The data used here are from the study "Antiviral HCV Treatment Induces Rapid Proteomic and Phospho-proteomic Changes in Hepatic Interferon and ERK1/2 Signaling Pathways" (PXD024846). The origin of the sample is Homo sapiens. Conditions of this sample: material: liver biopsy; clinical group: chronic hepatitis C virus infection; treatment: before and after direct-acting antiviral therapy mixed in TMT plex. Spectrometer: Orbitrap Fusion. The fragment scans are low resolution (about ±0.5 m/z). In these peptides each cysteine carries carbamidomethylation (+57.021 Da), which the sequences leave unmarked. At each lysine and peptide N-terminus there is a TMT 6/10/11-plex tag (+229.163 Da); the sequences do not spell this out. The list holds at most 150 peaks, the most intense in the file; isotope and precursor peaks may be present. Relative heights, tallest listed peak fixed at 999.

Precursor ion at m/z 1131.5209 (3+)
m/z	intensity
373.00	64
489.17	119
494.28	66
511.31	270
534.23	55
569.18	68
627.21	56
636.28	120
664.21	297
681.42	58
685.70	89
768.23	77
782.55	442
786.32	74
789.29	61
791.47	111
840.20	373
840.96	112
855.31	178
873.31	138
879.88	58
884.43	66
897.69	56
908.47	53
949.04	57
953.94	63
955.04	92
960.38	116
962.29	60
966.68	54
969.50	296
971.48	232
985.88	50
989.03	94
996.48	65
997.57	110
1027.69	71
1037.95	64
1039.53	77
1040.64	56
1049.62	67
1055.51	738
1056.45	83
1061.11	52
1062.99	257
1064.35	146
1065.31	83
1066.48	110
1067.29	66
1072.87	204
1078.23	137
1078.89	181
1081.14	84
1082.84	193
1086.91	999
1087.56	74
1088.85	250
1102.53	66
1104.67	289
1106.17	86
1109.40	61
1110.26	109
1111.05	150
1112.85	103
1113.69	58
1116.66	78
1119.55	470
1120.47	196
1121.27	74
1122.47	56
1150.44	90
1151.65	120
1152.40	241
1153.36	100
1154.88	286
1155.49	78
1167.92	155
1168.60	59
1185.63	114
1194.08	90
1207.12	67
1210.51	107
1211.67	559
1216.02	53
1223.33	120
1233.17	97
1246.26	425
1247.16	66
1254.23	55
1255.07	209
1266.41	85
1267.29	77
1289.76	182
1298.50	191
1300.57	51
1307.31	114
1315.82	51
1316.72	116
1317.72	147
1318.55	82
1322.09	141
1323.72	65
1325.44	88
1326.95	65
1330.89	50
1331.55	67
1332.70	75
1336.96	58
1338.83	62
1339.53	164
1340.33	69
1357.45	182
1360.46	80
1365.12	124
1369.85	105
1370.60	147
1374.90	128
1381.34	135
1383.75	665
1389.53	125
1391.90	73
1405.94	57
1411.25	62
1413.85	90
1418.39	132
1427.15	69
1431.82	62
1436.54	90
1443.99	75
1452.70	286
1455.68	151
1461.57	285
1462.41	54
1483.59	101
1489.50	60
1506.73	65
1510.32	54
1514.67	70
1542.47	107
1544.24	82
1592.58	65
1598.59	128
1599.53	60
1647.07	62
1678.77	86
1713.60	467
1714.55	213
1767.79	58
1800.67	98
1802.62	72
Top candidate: SSLFPFEDAFLDDSHGDQALSSGLSS[Phospho]PTR
Chance of being right: 80%
Not ruled out: SSLFPFEDAFLDDSHGDQALSSGLS[Phospho]SPTR (10%); SSLFPFEDAFLDDSHGDQALSSGLSSPT[Phospho]R (5%)
Positional isomers that this scan does not fully resolve.
Measured neutral mass: 3391.541 Da
Ion assignments, taking the likeliest candidate:
y3	373.00
a3	489.17
y5	627.21
a4	636.28
b4	664.21
y8-98	786.32
y16-98^2+	791.47
y16^2+	840.20
y9-98	873.31
y8	884.43
y17^2+	897.69
b6	908.47
b15-18^2+	960.38
b15^2+	969.50
b16-18^2+	989.03
b17^2+	1055.51
b18^2+	1119.55
b8	1152.40
b8 isotope	1153.36
b19^2+	1154.88
y11	1155.49
y12-98	1185.63
y23-98^2+	1194.08
b20^2+	1211.67
b9	1223.33
b21-18^2+	1246.26
b21^2+	1255.07
y12-17	1266.41
y12-17 isotope	1267.29
b22^2+	1298.50
y13-98	1300.57
y24^2+	1316.72
b23^2+	1326.95
y14-98	1357.45
y25^2+	1365.12
b10	1370.60
b24^2+	1383.75
y26-98^2+	1389.53
b25^2+	1427.15
y14 or a11	1455.68
b26-98^2+	1461.57
b11	1483.59
b27-98^2+	1510.32
y15	1592.58
b12	1598.59
b12 isotope	1599.53
b13	1713.60
b13 isotope	1714.55
b14	1800.67